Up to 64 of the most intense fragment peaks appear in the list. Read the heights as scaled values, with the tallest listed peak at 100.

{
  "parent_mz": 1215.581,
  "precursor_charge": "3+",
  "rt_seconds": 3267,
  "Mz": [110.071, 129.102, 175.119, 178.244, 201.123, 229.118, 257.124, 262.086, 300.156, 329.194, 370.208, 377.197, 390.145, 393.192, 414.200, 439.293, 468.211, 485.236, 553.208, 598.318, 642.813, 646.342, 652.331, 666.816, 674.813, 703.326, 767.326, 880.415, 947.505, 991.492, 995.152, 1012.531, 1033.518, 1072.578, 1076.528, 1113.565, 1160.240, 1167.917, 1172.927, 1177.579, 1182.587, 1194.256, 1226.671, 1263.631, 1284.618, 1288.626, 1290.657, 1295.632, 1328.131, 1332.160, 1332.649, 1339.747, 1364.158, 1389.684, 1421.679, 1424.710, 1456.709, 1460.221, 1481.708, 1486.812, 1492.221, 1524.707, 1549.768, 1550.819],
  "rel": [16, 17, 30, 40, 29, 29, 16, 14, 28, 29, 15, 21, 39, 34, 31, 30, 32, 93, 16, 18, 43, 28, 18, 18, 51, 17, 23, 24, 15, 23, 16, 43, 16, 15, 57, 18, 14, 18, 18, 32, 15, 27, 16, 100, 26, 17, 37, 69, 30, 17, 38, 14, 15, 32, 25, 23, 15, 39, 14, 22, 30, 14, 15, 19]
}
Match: DIANAIAANHPEAYLM[Oxidation]MLLIDERPEEVTDM[Oxidation]AR (confidence 35%) / DIANAIAANHPEAYLMM[Oxidation]LLIDERPEEVTDM[Oxidation]AR (confidence 35%) / DIANAIAANHPEAYLM[Oxidation]M[Oxidation]LLIDERPEEVTDMAR (confidence 20%)
Protein: Transcription termination factor Rho (rho, A0A2D3LNI0)
Location: 451-482
Matched peaks (best match): 110.07 H immonium; 175.12 y1; 201.12 a2; 229.12 b2; 257.12 int(ANA); 300.16 b3; 329.19 y3-CH4SO; 370.21 int(IANA); 393.19 y3; 414.20 b4; 468.21 b5-NH3; 485.24 b5; 598.32 b6; 642.81 y11-CH4SO^2; 652.33 b7-NH3; 674.81 y11^2; 991.49 b10; 1194.26 prec-CH4SO^3; 1284.62 y11-CH4SO; 1288.63 b13

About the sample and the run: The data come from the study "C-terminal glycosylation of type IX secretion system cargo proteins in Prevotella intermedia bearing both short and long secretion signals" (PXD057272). Taxon: Prevotella intermedia ATCC 25611 = DSM 20706. The sample: strain: ATCC 25611; medium: brain-heart infusion and tryptic soy broth with hemin, vitamin K and cysteine; time: 24 h growth. Protein digestion was performed with trypsin. Instrument | Orbitrap Fusion Lumos.